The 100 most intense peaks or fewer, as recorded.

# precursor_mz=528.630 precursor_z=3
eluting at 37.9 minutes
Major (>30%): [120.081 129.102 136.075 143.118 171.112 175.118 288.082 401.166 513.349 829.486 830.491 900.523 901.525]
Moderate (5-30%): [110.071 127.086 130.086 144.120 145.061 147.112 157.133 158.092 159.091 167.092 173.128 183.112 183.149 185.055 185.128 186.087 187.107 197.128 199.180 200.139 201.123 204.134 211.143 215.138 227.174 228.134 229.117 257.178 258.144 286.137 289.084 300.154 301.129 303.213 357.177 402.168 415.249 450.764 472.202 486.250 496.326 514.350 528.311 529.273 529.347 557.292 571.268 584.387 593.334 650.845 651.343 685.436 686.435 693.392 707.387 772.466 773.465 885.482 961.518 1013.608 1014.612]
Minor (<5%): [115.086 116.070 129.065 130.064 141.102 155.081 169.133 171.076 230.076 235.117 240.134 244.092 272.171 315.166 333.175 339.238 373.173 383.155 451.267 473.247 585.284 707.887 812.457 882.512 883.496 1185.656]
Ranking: {"VALDD(cam)LAGSTAPLKR": "90%"}
Elemental formula: C68H118N20O23
Theoretical neutral mass: 1582.8679 Da
Cleavages seen: 12 of 14
Protein's organism: Phaeodactylum tricornutum
Neutral mass: 1582.868 Da
Order not shown by the fragments: V1-A2, P12-L13
Ion assignments: 129.065 AG internal; 143.118 a2; 144.120 a2 iso1; 145.061 GS internal; 157.133 AL-CO internal; 158.092 y1-NH3; 171.112 b2; 175.118 y1; 183.149 PL-CO internal; 185.128 AL internal; 200.139 y3-NH3²⁺; 201.123 LD-CO internal; 211.143 PL internal; 229.117 LD internal; 257.178 y4²⁺; 258.144 D(cam)L-CO internal; 286.137 D(cam)L internal; 288.082 DD(cam) internal; 289.084 DD(cam) internal iso1; 300.154 ALD internal; 303.213 y2; 339.238 PLK internal; 357.177 D(cam)LA internal; 401.166 LDD(cam) internal; 402.168 LDD(cam) internal iso1; 415.249 y8²⁺; 450.764 y9²⁺; 451.267 y9²⁺ iso1; 472.202 ALDD(cam) internal; 496.326 y4-NH3; 513.349 y4; 514.350 y4 iso1; 571.268 b5; 584.387 y5; 593.334 y11²⁺; 650.845 y12²⁺; 651.343 y12²⁺ iso1; 685.436 y6; 686.435 y6 iso1; 707.387 y13²⁺; 707.887 y13²⁺ iso1; 772.466 y7; 773.465 y7 iso1; 812.457 y8-NH3; 829.486 y8; 830.491 y8 iso1; 882.512 y9-H2O; 883.496 y9-NH3; 900.523 y9; 901.525 y9 iso1; 1013.608 y10; 1014.612 y10 iso1; 1185.656 y11

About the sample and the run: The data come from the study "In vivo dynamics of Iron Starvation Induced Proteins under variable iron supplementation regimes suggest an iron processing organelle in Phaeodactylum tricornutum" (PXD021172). The sample originates from Phaeodactylum tricornutum. The sample: material: cells. enzyme=trypsin. The mass spectrometer was Q Exactive Plus.